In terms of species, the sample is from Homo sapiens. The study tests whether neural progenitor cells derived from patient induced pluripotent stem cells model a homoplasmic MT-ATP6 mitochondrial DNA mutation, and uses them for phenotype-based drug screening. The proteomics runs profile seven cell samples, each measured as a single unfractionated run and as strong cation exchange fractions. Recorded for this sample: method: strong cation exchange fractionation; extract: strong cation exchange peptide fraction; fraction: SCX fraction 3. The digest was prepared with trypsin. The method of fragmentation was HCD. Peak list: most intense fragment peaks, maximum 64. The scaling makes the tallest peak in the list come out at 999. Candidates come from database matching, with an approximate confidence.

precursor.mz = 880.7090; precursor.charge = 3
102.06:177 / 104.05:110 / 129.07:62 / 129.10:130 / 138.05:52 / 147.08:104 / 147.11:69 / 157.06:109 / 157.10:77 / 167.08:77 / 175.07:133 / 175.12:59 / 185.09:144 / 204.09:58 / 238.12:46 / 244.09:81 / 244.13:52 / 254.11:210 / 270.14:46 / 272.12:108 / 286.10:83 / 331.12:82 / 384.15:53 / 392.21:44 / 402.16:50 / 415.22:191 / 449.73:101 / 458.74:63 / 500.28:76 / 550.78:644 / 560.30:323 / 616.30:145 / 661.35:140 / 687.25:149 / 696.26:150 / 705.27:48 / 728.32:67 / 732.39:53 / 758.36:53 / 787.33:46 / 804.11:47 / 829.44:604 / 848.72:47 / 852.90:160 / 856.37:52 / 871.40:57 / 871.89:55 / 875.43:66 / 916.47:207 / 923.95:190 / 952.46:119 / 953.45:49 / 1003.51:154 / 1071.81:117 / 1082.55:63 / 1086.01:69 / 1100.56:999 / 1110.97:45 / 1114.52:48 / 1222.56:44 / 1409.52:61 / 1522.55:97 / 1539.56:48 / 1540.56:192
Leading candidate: SSSSASQSN(deam)HSC(cam)TSMPSSPATPASGTK
Estimated probability: 0.60
Alternative assignments: SSSSASQ(deam)SNHSC(cam)TSMPSSPATPASGTK [0.30]
Protein match: Microtubule-actin cross-linking factor 1, isoforms 6/7 (MACF1, O94854)
Residues: 3361-3387
Labelled peaks (best match): 104.05 imm M; 129.10 y1-H2O; 147.08 a2; 147.11 y1; 157.06 b2-H2O; 157.10 int PS-CO; 167.08 int PS-H2O; 175.07 b2; 185.09 int PS; 244.09 b3-H2O; 254.11 int PSS-H2O; 270.14 int PAT; 272.12 int PSS; 331.12 b4-H2O; 392.21 y4; 402.16 b5-H2O; 415.22 y9^2+; 449.73 y10-H2O^2+; 458.74 y10^2+; 550.78 y12^2+; 560.30 y6; 616.30 y13^2+; 661.35 y7; 696.26 b14-H2O^2+; 705.27 b14^2+; 732.39 y8; 829.44 y9; 916.47 y10; 1003.51 y11; 1082.55 y12-H2O; 1100.56 y12; 1110.97 y22^2+; 1409.52 b14; 1522.55 b15-H2O; 1540.56 b15